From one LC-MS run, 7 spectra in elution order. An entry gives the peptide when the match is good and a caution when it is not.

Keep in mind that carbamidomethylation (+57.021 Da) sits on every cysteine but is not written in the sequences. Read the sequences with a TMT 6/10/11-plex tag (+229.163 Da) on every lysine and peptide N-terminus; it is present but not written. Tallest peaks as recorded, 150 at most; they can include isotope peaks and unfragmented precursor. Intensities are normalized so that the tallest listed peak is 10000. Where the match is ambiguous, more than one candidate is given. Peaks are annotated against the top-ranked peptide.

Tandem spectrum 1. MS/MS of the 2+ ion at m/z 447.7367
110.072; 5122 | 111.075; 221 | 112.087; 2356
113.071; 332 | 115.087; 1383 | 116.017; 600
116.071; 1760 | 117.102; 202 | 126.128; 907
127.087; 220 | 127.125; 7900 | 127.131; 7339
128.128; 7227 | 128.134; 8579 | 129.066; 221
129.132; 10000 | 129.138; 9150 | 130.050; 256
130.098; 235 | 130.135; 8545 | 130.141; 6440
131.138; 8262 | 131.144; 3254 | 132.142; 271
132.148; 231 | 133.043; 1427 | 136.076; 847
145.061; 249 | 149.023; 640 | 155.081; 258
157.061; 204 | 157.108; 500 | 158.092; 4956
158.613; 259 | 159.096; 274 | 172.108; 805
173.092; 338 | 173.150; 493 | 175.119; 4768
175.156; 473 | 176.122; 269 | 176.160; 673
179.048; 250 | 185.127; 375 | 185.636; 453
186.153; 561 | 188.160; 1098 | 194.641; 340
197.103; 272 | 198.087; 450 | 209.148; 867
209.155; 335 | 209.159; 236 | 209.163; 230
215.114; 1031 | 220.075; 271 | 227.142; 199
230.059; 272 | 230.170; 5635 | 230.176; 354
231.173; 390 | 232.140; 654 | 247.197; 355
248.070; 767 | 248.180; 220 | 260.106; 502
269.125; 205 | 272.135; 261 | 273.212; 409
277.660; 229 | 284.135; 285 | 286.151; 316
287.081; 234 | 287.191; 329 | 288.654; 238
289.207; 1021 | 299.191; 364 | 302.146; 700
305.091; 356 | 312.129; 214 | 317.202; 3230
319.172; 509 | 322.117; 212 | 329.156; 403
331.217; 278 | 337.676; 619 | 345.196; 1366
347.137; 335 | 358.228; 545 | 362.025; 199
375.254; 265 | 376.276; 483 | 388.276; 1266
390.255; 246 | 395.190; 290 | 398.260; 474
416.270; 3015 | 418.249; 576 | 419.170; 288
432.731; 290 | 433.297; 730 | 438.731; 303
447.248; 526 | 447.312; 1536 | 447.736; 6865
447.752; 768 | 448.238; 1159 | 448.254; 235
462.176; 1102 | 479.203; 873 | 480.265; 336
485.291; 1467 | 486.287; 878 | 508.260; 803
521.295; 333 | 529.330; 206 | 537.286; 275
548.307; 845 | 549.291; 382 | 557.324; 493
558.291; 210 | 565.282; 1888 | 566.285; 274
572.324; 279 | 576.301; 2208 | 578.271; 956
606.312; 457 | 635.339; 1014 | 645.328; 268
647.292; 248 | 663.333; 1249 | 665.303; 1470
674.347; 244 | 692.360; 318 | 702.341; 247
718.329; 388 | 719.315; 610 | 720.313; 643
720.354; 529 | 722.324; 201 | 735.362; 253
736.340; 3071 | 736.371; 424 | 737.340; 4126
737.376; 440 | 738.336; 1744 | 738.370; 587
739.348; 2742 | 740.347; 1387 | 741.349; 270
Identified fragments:
R-17 immonium 112.087
reporter ion 126.128
reporter ion 127.125
reporter ion 127.131
reporter ion 128.128
reporter ion 128.134
reporter ion 129.132
reporter ion 129.138
reporter ion 130.135
reporter ion 130.141
reporter ion 131.138
reporter ion 131.144
reporter ion M+1 132.142
reporter ion M+1 132.148
y1-18 157.108
y1-17 158.092
y1-17 M+1 159.096
y1 175.119
y1 M+1 176.122
y2-17 215.114
intact tag 230.170
intact tag M+1 231.173
y2 232.140
y3-17 272.135
a1 289.207
b1 317.202
y4-17 329.156
internal-TMGG 347.137
a2 390.255
b2 418.249
precursor-18(2+) 438.731
precursor(2+) 447.736
precursor(2+) M+1 448.238
a3 521.295
b3 549.291
y6 578.271
b4 606.312
a5 635.339
b5-18 645.328
b5 663.333
a6 692.360
b6-18 702.341
b6 720.354
Leading candidate: STMGGGR, probability 80%

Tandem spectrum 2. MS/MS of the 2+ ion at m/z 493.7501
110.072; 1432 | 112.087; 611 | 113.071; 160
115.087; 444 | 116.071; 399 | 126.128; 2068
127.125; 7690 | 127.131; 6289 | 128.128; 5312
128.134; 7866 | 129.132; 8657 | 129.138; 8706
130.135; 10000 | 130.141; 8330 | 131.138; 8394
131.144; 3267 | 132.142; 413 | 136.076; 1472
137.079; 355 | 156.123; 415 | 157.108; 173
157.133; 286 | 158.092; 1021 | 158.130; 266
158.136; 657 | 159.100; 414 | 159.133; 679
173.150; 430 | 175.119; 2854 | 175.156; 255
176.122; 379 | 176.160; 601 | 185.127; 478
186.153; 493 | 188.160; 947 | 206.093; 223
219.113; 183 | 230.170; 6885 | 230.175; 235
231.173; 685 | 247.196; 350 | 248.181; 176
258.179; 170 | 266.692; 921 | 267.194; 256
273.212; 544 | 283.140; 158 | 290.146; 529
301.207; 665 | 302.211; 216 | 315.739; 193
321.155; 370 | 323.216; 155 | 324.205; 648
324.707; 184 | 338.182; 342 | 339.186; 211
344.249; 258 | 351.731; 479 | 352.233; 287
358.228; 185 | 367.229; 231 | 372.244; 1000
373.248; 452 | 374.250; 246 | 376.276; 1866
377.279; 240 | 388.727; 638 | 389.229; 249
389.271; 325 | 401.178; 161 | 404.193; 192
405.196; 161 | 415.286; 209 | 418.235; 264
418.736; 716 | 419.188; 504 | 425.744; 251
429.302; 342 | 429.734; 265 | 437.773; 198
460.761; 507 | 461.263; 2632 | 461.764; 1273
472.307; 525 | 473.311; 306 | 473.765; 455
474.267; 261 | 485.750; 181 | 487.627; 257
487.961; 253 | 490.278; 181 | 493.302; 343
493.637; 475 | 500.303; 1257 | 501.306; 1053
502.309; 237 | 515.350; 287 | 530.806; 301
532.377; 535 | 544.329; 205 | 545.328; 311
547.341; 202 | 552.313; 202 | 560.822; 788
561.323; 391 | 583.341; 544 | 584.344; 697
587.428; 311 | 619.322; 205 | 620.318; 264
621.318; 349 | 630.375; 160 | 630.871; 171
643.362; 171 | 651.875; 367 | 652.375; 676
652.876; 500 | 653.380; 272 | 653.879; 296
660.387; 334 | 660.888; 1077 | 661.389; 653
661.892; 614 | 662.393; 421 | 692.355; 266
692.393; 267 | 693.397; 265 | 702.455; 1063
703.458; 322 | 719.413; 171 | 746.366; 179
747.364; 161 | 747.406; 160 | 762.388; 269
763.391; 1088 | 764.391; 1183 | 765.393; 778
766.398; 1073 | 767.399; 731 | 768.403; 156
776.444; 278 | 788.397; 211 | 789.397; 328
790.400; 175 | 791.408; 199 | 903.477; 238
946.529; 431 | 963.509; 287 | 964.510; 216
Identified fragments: none made
Leading candidate: none found

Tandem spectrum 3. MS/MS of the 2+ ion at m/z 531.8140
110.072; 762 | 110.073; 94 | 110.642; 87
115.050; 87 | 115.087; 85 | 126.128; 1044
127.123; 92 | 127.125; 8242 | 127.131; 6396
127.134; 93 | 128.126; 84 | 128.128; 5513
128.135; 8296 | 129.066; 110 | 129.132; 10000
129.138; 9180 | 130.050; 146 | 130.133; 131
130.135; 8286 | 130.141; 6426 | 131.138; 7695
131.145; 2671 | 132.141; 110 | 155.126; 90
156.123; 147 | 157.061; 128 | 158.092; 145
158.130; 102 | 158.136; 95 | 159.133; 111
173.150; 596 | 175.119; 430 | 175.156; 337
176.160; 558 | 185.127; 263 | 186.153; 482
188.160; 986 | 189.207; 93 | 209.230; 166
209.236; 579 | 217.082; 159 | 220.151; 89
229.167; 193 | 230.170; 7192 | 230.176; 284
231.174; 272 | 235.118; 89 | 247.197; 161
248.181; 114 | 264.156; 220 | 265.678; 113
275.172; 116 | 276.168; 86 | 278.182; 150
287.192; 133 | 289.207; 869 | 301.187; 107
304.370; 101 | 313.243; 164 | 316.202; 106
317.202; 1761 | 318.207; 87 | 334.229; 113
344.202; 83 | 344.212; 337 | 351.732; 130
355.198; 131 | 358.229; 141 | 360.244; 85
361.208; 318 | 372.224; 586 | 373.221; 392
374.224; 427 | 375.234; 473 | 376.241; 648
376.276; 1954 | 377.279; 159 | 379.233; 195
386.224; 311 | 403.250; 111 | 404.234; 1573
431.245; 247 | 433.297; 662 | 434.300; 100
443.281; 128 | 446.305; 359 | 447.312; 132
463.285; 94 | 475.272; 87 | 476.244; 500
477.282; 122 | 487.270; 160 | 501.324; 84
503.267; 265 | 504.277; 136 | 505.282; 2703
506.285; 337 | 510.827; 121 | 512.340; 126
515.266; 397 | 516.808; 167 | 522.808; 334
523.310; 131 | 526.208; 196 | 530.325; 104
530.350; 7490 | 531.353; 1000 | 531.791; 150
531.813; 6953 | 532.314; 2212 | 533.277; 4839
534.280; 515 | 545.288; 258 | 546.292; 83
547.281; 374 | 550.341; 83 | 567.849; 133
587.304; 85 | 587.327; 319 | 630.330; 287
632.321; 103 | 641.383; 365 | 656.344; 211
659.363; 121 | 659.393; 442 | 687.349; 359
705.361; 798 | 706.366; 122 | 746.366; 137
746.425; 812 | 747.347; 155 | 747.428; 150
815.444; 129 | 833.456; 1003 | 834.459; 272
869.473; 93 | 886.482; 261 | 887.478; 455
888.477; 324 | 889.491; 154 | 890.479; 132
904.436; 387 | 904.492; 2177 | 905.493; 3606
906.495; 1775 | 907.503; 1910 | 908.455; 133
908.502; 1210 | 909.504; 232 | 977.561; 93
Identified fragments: none made
Leading candidate: no peptide assigned

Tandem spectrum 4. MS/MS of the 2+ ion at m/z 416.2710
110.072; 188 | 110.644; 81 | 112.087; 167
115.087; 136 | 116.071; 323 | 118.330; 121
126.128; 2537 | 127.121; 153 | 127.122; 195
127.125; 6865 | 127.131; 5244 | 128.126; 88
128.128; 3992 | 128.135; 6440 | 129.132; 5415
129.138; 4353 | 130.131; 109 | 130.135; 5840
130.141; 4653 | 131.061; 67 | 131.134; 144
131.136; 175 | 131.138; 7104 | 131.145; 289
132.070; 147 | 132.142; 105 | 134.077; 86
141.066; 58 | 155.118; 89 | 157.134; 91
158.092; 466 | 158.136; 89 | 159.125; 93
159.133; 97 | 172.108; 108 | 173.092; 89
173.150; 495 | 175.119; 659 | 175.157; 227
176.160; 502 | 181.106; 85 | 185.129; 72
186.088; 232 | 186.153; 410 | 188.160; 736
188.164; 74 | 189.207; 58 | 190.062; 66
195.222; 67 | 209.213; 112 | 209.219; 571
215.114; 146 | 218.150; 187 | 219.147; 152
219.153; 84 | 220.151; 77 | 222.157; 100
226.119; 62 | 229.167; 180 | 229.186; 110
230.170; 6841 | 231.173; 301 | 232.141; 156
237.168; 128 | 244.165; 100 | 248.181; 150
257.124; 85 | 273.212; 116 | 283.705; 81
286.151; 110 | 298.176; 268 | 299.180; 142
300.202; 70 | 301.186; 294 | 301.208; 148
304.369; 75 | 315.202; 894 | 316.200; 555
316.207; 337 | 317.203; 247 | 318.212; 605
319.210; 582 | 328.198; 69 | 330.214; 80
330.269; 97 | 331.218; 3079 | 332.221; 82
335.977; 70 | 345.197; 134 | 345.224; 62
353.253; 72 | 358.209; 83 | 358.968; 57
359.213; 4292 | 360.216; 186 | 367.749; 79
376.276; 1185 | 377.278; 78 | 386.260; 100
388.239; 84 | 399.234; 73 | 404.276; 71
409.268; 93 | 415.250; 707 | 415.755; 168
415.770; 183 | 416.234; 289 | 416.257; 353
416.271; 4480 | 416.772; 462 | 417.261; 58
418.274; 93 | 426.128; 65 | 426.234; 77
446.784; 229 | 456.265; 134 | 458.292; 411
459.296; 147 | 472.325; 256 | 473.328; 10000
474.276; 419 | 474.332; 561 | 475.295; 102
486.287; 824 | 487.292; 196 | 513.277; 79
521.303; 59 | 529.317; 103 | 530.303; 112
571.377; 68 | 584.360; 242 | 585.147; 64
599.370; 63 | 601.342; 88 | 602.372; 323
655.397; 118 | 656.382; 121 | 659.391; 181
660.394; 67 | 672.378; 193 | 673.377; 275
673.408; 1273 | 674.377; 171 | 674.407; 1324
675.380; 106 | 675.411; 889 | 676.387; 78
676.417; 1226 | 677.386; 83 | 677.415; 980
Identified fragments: none made
Leading candidate: none found

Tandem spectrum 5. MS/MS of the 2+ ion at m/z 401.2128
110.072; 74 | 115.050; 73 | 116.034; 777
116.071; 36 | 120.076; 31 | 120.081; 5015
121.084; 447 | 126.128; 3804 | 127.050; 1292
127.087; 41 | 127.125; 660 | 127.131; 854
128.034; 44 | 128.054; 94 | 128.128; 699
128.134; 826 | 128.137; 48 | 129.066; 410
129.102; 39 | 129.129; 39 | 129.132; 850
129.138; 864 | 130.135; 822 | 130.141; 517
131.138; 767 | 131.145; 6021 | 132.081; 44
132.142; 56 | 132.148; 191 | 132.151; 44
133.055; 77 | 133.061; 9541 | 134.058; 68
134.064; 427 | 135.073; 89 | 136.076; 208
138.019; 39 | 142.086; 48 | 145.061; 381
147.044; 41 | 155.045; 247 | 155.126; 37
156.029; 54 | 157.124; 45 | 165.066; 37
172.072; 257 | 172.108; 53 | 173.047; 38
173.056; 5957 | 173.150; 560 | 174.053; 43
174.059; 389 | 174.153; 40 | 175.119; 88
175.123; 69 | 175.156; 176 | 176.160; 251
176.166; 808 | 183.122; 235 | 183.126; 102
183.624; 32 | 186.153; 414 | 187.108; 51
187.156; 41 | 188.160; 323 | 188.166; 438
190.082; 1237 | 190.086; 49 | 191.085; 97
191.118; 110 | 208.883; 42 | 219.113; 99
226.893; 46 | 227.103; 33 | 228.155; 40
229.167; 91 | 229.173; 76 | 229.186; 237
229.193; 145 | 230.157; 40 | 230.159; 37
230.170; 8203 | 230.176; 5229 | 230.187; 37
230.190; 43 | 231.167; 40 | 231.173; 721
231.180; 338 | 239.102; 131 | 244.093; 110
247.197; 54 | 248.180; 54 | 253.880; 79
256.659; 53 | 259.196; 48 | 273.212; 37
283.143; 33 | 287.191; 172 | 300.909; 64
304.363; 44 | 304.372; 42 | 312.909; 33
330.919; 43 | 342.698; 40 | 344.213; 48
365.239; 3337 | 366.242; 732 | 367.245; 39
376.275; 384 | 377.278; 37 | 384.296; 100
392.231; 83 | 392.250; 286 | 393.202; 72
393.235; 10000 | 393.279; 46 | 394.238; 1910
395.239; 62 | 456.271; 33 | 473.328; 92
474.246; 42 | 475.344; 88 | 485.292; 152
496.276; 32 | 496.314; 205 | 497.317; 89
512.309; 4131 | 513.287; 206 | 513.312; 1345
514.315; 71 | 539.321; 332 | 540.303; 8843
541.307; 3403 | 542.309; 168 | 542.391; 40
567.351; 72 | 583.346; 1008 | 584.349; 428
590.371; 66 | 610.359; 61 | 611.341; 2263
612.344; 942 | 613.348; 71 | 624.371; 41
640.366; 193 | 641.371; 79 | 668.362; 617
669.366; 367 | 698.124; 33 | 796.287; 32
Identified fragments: none made
Leading candidate: no peptide assigned

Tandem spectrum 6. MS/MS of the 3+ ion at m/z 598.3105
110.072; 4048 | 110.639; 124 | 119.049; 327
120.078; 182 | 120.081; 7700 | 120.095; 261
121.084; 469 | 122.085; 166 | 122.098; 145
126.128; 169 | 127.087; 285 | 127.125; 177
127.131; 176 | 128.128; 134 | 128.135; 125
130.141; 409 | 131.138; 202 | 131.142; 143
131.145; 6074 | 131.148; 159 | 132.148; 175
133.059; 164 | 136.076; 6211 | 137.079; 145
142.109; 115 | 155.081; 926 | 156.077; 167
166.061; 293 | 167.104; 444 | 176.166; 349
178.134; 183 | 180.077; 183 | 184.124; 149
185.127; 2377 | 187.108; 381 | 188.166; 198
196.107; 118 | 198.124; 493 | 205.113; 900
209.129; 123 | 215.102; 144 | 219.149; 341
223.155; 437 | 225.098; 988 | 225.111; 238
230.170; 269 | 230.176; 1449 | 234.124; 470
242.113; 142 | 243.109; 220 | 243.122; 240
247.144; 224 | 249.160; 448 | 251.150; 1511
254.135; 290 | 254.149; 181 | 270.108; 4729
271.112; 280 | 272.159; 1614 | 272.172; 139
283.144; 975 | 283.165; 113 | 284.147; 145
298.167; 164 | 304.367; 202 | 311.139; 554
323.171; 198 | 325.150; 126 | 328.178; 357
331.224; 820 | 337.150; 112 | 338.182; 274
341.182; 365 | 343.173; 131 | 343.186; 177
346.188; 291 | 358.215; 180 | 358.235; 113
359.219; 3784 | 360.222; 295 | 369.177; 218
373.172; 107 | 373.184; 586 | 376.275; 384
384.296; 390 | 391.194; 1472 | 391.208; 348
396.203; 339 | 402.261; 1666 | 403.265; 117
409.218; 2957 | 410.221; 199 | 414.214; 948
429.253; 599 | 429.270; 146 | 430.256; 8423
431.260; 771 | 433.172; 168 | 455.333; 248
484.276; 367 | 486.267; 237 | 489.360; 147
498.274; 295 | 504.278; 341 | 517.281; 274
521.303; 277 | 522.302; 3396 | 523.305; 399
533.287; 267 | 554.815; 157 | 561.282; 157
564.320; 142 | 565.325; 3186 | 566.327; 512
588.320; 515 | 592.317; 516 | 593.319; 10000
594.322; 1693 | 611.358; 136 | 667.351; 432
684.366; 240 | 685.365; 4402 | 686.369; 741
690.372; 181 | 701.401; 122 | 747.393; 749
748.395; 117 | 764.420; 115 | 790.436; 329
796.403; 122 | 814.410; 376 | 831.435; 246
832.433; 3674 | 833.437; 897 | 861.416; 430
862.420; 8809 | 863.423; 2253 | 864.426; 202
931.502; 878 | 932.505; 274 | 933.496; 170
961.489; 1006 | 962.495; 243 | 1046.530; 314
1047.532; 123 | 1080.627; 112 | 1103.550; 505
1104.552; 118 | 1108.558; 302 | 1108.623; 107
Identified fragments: none made
Leading candidate: no reliable match

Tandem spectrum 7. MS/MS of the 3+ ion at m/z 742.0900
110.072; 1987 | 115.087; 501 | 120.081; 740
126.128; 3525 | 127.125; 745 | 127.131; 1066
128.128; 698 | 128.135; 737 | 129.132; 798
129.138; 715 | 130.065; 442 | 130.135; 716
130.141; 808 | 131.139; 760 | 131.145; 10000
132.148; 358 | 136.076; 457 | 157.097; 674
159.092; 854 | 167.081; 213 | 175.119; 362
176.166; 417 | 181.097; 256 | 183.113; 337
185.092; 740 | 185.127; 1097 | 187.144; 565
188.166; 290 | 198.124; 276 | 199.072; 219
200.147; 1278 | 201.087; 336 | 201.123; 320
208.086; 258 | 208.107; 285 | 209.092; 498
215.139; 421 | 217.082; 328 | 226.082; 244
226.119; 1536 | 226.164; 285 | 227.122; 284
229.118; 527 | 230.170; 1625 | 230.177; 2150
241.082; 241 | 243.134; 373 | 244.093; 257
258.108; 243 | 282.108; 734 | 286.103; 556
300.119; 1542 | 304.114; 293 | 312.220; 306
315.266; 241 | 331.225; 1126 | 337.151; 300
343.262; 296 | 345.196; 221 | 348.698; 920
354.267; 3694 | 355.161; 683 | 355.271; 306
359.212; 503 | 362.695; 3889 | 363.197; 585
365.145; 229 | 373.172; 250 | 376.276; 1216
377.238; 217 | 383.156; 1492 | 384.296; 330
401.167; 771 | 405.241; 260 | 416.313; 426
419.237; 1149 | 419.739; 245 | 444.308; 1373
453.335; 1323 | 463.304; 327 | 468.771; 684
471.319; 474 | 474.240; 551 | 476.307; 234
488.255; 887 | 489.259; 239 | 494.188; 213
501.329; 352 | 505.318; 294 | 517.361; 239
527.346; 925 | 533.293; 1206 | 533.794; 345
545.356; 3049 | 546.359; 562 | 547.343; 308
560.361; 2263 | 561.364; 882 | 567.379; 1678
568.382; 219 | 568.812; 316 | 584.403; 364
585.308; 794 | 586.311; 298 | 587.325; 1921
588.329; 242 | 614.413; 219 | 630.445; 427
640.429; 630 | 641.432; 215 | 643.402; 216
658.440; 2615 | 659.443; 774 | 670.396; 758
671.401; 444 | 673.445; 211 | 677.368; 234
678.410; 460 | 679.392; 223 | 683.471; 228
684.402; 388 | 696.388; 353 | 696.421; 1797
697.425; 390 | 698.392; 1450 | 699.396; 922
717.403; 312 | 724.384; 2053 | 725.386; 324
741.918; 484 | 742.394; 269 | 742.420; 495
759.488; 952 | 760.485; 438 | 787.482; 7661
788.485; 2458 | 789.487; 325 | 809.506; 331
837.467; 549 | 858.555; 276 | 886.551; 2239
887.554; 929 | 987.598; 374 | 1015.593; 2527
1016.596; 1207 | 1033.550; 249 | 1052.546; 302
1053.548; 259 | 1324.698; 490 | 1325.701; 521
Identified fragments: none made
Leading candidate: no peptide assigned
Part of the spectrum fits: EEPIPQEPQWSLPSK [z=3] - y1 376.276, y2 463.304, b2 488.255, y3 560.361, b3 585.308, y4 673.445, b4 698.392, b7 1052.546

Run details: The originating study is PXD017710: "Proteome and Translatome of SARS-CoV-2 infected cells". The sample under study is from Homo sapiens. The sample: run type: fraction series; material: cells; fraction: 3. Protein digestion was performed with trypsin. Instrument: Q Exactive HF, HCD.